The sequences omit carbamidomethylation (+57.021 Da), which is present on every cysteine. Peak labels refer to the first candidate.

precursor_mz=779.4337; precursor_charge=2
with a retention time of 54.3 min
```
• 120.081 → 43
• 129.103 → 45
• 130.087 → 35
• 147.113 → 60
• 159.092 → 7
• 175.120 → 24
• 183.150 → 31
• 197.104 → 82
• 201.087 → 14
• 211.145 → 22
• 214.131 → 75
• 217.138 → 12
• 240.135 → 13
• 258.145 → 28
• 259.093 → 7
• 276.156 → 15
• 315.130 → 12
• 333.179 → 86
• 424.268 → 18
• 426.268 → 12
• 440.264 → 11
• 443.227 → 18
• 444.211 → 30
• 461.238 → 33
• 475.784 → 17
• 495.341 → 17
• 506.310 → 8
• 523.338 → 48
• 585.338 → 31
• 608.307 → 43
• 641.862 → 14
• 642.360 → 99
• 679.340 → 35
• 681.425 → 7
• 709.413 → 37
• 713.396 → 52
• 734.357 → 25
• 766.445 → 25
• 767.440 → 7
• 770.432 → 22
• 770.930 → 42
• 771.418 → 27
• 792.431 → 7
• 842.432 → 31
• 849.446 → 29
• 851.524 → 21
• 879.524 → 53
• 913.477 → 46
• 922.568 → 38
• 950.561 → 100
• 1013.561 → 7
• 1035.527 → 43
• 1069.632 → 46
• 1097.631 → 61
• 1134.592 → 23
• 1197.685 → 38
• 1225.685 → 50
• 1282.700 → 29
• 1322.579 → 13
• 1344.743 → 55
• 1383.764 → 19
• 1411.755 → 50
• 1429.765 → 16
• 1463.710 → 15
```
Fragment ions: b9 (950.561) | y3 (333.179) | b2-17 (197.104) | b2 (214.131) | b10 (1097.631) | y1 (147.113) | y12 (1344.743) | b8 (879.524) | b11 (1225.685) | b13 (1411.755) | b5 (523.338) | a10 (1069.632) | y1-18 (129.103) | Imm-F (120.081) | y9 (1035.527) | y5 (608.307) | precursor-17^2 (770.930) | a9 (922.568) | b6 (709.413) | y1-17 (130.087) | y6 (679.340) | y4 (461.238) | int(PI-28) (183.150) | y4-17 (444.211) | b12 (1282.700) | y8 (849.446) | y2-18 (258.145) | b7 (766.445) | y10 (1134.592) | precursor-18^2 (770.432) | int(PI) (211.145) | a8 (851.524) | a13 (1383.764) | b4 (424.268) | y4-18 (443.227) | b9^2 (475.784) | a5 (495.341) | y2 (276.156) | b12^2 (641.862) | int(QGE) (315.130) | b8^2 (440.264) | b5-17 (506.310) | Imm-W (159.092) | a6 (681.425) | y7 (792.431)
Best candidate: GRPIVWGLAFQGEK (confidence 99%)
Modified residues: none; Monoisotopic mass: 1556.8463 Da; Source protein: 2-Hydroxyacid oxidase 1 (HAO1, Q9UJM8); Protein positions: 314-327; Taxon: Homo sapiens; Order not shown by the fragments: G1-R2, P3-I4

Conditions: In terms of species, the sample is from Homo sapiens. Fragmentation mode: HCD.